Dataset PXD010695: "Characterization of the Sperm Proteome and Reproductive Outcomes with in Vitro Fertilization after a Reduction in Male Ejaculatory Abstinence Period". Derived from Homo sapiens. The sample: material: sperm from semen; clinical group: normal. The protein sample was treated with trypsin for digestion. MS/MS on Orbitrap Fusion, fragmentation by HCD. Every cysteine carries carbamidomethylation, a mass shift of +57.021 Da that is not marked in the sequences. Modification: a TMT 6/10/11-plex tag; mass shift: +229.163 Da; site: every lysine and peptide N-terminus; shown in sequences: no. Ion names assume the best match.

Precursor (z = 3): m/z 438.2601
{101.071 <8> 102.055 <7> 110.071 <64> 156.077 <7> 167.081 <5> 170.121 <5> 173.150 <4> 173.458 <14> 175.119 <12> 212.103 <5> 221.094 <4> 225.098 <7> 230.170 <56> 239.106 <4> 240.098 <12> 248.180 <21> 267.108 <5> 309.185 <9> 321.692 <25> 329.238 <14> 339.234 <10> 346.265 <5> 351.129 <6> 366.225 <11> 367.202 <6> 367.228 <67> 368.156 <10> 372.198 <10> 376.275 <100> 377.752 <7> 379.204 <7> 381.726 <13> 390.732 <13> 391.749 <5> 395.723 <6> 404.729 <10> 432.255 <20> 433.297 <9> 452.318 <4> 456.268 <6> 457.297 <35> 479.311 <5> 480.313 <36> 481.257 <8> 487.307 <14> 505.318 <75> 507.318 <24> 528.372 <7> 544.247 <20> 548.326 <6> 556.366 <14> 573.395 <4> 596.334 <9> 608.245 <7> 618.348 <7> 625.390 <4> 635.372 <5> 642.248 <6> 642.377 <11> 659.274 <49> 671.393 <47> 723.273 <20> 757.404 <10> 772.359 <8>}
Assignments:
mz,ion
376.28,y1
505.32,y2
642.38,y3
321.69,y3²⁺
757.40,y4
379.20,y4²⁺
329.24,b1
457.30,b2
556.37,b3
671.39,b4
404.73,b5²⁺
487.31,y2-H2O
395.72,b5-H2O²⁺
528.37,a3
432.26,parent-H2O³⁺
267.11,int(HE)
101.07,immonium Q
102.06,immonium E
110.07,immonium H
230.17,tag ion
ID: VQVN(+0.98)HEK
Confidence in the match: near certain
Elemental formula: C52[13C]8H99N13[15N]2O17 | Protein: Hexokinase-1 (HK1, P19367) | Taxon: Homo sapiens | Measured neutral mass: 1311.758 Da